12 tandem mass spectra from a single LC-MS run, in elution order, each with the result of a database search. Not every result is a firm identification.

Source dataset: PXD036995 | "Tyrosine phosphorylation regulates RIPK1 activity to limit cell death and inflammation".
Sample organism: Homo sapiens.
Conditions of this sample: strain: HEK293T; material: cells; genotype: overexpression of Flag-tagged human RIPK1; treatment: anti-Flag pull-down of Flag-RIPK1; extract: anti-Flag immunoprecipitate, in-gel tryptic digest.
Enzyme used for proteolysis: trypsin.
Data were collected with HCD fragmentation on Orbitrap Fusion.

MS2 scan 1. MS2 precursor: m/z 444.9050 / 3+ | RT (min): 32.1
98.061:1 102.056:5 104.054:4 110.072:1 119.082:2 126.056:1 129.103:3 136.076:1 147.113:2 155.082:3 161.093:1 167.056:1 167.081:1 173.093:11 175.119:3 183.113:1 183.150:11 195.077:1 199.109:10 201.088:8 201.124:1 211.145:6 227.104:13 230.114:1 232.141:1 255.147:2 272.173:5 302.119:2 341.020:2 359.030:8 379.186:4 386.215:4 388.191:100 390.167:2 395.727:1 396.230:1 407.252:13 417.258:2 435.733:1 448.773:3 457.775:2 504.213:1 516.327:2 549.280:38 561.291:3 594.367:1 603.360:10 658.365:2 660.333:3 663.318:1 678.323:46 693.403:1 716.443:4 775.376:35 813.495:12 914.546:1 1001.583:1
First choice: AEMSTPLSVK(+57.02)GR
Posterior probability: 0.90
Next best: none
Matched peaks: 407.252 = y7++; 813.495 = y7; 173.093 = a2; 603.360 = y5; 201.088 = b2; 102.056 = imm E; 716.443 = y6; 104.054 = imm M; 448.773 = y8-H2O++; 175.119 = y1; 457.775 = y8++; 417.258 = y3; 516.327 = y4; 1001.583 = y9; 914.546 = y8; 232.141 = y2

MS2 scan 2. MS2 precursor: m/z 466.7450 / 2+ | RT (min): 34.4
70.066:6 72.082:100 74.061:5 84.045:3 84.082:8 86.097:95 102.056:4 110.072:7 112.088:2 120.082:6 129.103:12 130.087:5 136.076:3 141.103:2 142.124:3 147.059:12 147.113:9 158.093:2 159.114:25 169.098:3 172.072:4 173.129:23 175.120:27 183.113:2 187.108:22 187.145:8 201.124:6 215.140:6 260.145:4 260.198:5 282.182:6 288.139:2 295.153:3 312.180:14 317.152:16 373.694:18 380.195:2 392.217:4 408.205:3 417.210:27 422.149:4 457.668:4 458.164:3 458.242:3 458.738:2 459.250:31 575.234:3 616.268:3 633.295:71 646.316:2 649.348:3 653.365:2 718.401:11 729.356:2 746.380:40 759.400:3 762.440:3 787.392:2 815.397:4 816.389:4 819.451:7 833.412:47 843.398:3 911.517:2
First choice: VSLC(+71.04)FHR
Posterior probability: 0.90
Next best: none
Matched peaks: 72.082 = imm V; 86.097 = imm L/I; 633.295 = y4; 833.412 = y6; 746.380 = y5; 459.250 = y3; 417.210 = y6++; 175.120 = y1; 159.114 = a2; 173.129 = SL-CO internal; 187.108 = b2; 373.694 = y5++; 317.152 = y4++; 312.180 = y2; 110.072 = imm H; 120.082 = imm F; 201.124 = SL internal; 282.182 = b3-H2O; 816.389 = y6-NH3; 260.145 = LC(+71.04)-CO internal; 815.397 = y6-H2O; 616.268 = y4-NH3; 169.098 = b2-H2O; 408.205 = y6-H2O++; 295.153 = y2-NH3; 729.356 = y5-NH3; 288.139 = LC(+71.04) internal; 158.093 = y1-NH3; 112.088 = imm R-NH3; 183.113 = SL-H2O internal

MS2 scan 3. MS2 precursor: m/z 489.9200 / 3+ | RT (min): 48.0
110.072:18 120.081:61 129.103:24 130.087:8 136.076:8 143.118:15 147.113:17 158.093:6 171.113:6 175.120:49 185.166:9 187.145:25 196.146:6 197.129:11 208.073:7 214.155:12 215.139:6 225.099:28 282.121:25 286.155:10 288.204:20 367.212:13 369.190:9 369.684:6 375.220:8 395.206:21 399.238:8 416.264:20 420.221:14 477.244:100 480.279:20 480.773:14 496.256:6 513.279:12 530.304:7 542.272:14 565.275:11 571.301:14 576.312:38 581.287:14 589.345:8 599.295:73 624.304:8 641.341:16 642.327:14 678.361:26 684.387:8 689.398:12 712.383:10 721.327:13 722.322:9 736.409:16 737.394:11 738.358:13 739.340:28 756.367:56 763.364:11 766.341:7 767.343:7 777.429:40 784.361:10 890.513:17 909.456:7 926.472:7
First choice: SHGLFGLNEN(-17.03)QLR
Posterior probability: 0.60
Next best: SHGLFGLN(-17.03)ENQLR, 0.05
Matched peaks, assuming the first: 599.295 = b6; 120.081 = imm F; 756.367 = y6; 175.120 = y1; 225.099 = b2; 739.340 = y6-NH3; 282.121 = b3; 395.206 = b4; 416.264 = y3; 288.204 = y2; 110.072 = imm H; 143.118 = GL-CO internal; 581.287 = b6-H2O; 571.301 = a6; 642.327 = y5; 542.272 = b5; 367.212 = a4; 738.358 = y6-H2O; 513.279 = y4; 712.383 = b7; 399.238 = y3-NH3; 684.387 = a7; 926.472 = y8; 158.093 = y1-NH3; 171.113 = GL internal; 496.256 = y4-NH3; 369.684 = y6-H2O++

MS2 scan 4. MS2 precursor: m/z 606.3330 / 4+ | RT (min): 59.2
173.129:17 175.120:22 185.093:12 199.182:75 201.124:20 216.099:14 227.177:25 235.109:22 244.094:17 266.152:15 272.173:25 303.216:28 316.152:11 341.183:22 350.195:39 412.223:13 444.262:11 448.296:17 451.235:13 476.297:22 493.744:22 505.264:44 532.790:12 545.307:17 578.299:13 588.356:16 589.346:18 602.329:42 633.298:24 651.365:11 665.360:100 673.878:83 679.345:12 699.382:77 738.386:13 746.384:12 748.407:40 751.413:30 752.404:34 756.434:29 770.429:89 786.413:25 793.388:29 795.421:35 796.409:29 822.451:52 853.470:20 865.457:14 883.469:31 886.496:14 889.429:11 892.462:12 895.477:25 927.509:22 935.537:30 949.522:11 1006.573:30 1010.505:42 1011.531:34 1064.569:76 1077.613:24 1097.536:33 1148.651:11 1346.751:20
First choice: ARDIITAWHPPAPLPSPGTTAPR
Posterior probability: 0.99
Next best: none
Matched peaks: 665.360 = b12++; 770.429 = b14++; 699.382 = y7; 1064.569 = b9; 602.329 = y6; 748.407 = y15++; 350.195 = y7++; 883.469 = y9; 786.413 = y8; 272.173 = y2; 175.120 = y1; 927.509 = b8; 853.470 = b16-H2O++; 545.307 = y5; 266.152 = PPA internal; 865.457 = y9-H2O; 532.790 = b9++; 444.262 = y4

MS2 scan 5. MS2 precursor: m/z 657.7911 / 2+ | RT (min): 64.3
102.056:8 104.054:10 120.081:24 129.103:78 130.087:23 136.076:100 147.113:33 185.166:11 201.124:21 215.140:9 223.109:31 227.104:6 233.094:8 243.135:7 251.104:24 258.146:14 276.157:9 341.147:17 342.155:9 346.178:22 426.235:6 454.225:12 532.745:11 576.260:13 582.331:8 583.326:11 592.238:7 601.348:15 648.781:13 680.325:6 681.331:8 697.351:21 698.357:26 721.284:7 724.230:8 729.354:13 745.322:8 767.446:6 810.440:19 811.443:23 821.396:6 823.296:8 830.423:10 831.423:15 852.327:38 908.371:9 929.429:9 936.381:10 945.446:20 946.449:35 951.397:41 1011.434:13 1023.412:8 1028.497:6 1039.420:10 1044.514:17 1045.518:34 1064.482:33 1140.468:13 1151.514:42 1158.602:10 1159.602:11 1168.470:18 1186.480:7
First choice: YSLVMEYMEK with a sodium ion in place of a proton (+21.982 Da) (unlocalised)
Posterior probability: 0.90
Next best: none
Matched peaks: 136.076 = imm Y; 129.103 = y1-H2O; 1151.514 = y9; 951.397 = y7; 852.327 = y6; 1064.482 = y8; 147.113 = y1; 223.109 = a2; 251.104 = b2; 130.087 = y1-NH3; 346.178 = b3-H2O; 201.124 = SL internal; 1168.470 = b9; 258.146 = y2-H2O; 576.260 = y9++; 1011.434 = a8; 648.781 = prec-H2O++; 532.745 = y8++; 1039.420 = b8; 104.054 = imm M; 276.157 = y2; 233.094 = b2-H2O; 102.056 = imm E; 745.322 = b6; 721.284 = y5

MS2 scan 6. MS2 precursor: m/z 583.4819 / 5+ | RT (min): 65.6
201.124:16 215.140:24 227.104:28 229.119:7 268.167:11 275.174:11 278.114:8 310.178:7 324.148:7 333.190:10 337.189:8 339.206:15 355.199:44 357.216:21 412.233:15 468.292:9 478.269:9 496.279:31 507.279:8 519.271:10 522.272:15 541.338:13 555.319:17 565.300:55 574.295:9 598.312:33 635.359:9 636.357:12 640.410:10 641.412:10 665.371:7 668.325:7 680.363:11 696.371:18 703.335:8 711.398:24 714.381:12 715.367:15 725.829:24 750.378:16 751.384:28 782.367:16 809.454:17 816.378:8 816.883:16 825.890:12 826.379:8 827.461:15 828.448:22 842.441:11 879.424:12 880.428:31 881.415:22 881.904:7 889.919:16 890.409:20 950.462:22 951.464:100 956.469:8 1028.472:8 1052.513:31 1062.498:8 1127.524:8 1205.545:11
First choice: QLYHEC(+57.02)TLVHAD(-18.01)LSEYNM(+15.99)LWHAGK
Posterior probability: 0.15
Next best: QLYHEC(+57.02)TLVHADLS(-18.01)EYNM(+15.99)LWHAGK, 0.10; QLYHEC(+57.02)TLVHADLSE(-18.01)YNM(+15.99)LWHAGK, 0.10
Matched peaks, assuming the first: 598.312 = y5; 711.398 = y6; 816.883 = y14++; 889.919 = b15++; 412.233 = y4; 275.174 = y3; 1028.472 = b17++; 1127.524 = b9-NH3

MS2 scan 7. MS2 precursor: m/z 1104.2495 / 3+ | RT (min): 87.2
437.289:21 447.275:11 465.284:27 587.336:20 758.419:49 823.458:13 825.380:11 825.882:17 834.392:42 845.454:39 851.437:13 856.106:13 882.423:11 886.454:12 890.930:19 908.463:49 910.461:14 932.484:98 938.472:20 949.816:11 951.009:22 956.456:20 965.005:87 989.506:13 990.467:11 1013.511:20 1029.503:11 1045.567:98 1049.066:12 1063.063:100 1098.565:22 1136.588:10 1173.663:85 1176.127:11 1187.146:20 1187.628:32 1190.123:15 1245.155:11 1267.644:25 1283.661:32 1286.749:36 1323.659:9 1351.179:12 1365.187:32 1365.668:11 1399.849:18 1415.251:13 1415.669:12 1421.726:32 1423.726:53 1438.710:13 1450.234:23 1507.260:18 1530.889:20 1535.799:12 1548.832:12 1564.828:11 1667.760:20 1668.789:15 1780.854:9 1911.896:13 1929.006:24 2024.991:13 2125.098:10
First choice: IITHPNFN(+0.98)GNTLDNDIMLIKLSSPATLNSR
Posterior probability: 0.80
Next best: none
Matched peaks: 932.484 = y9; 1045.567 = y10; 1173.663 = y11; 1423.726 = y26++; 758.419 = y7; 834.392 = b15++; 845.454 = y8; 1286.749 = y12; 465.284 = b4; 1098.565 = prec-NH3+++; 437.289 = a4; 1530.889 = y14; 1667.760 = b15; 938.472 = b8; 1187.146 = y22++; 956.456 = b17++; 587.336 = y11++; 890.930 = b16++; 1399.849 = y13; 825.882 = b15-NH3++; 1190.123 = b21++; 1438.710 = b13; 2024.991 = b18; 1911.896 = b17; 823.458 = b7; 447.275 = b4-H2O; 882.423 = b16-NH3++; 825.380 = b15-H2O++; 1780.854 = b16; 1323.659 = b12

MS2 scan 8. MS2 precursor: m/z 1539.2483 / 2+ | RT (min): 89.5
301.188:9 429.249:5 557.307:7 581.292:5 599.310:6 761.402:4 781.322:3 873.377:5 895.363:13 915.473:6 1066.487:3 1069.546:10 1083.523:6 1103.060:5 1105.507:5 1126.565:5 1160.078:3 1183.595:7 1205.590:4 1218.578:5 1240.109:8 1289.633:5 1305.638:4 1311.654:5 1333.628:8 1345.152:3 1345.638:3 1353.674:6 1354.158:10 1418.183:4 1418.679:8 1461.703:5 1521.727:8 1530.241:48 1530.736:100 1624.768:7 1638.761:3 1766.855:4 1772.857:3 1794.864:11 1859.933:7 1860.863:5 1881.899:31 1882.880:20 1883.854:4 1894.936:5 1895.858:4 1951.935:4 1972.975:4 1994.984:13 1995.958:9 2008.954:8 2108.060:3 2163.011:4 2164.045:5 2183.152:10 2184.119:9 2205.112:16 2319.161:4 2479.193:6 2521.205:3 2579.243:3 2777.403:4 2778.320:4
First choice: unassigned

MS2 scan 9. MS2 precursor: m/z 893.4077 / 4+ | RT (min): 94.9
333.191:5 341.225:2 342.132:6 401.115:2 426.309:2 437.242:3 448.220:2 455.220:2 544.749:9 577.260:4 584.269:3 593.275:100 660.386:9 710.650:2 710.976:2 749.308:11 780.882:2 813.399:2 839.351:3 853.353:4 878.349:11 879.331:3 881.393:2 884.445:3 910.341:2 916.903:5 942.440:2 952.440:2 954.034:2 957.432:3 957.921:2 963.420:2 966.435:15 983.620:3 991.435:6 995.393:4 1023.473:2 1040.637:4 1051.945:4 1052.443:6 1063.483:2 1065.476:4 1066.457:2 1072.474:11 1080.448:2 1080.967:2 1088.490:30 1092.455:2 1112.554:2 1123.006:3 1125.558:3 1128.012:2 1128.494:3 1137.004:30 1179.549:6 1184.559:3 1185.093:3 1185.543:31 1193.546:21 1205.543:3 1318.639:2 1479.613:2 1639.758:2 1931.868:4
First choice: LGLGIDEDEVAAEEPNAAVPDEIPPLEGDEDASR with a potassium ion in place of a proton (+37.956 Da); the site is not settled
Posterior probability: 0.40
Next best: none
Matched peaks: 593.275 = y11++; 1185.543 = y11; 1088.490 = y10; 749.308 = y7; 878.349 = y8; 544.749 = y10++; 991.435 = y9; 342.132 = PDE internal; 333.191 = y3; 577.260 = y5; 1931.868 = b19; 437.242 = EIPP internal; 584.269 = y11-H2O++; 1639.758 = y15; 1479.613 = b14; 341.225 = b4; 448.220 = y4; 1112.554 = b11; 813.399 = b8; 942.440 = b9

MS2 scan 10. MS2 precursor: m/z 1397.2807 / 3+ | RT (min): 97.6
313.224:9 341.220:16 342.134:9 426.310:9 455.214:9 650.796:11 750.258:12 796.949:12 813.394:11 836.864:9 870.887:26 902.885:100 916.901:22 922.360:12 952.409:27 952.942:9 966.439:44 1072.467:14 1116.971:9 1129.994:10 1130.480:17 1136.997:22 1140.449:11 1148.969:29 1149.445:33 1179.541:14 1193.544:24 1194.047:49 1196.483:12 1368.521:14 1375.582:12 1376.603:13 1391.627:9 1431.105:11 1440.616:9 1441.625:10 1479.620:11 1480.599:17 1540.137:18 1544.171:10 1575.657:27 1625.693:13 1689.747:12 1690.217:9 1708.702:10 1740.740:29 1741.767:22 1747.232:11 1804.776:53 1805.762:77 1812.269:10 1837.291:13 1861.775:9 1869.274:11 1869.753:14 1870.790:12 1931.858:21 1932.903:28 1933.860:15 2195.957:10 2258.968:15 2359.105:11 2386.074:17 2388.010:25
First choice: LGLGIDEDEVAAEEPNAAVPDEIPPLEGDEDASRM(+15.99)EEVD + a calcium ion in place of two protons (+37.947 Da) (site open)
Posterior probability: 0.40
Next best: none
Matched peaks: 902.885 = y16++; 1804.776 = y16; 952.409 = y8; 870.887 = y16-CH4SO++; 1931.858 = b19; 2386.074 = b23; 341.220 = b4; 2258.968 = y20; 1368.521 = y12; 1072.467 = y19-H2O++; 1179.541 = y21++; 1196.483 = y10; 1479.620 = b14; 813.394 = b8; 1129.994 = y20++; 313.224 = a4; 455.214 = PDEI internal; 342.134 = PDE internal

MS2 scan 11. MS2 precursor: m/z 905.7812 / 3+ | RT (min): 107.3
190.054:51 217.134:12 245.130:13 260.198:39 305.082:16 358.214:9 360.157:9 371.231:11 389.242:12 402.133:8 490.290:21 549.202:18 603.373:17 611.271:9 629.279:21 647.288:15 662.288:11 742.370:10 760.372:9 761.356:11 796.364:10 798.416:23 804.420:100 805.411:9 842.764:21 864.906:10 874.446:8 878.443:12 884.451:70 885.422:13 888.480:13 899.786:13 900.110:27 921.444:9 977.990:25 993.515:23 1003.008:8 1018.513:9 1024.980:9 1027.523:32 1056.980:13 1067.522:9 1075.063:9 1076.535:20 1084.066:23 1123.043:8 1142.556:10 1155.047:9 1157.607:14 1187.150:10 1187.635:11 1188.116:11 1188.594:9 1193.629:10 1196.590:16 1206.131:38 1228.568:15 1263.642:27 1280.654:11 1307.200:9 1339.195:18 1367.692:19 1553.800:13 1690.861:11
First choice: no reliable match

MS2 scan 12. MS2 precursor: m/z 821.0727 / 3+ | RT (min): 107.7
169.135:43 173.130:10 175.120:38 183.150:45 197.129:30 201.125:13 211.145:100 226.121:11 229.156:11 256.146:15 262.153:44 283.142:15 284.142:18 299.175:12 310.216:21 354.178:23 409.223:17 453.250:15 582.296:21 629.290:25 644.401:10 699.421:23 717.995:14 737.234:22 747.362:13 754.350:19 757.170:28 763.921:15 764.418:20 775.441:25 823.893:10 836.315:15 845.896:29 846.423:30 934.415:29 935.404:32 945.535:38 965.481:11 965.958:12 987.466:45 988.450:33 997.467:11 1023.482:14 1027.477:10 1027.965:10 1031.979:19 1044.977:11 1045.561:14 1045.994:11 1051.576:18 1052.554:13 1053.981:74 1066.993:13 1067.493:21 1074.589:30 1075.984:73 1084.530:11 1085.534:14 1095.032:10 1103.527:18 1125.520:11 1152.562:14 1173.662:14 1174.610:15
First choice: NAIDDGC(+47.98)VVPGAGAVEVAMAEALIK
Posterior probability: 0.35
Next best: none
Matched peaks: 1074.589 = y10; 775.441 = y7; 737.234 = b7; 764.418 = y16++ isotope; 763.921 = y16++; 836.315 = b8; 1173.662 = y11; 299.175 = b3; 644.401 = y6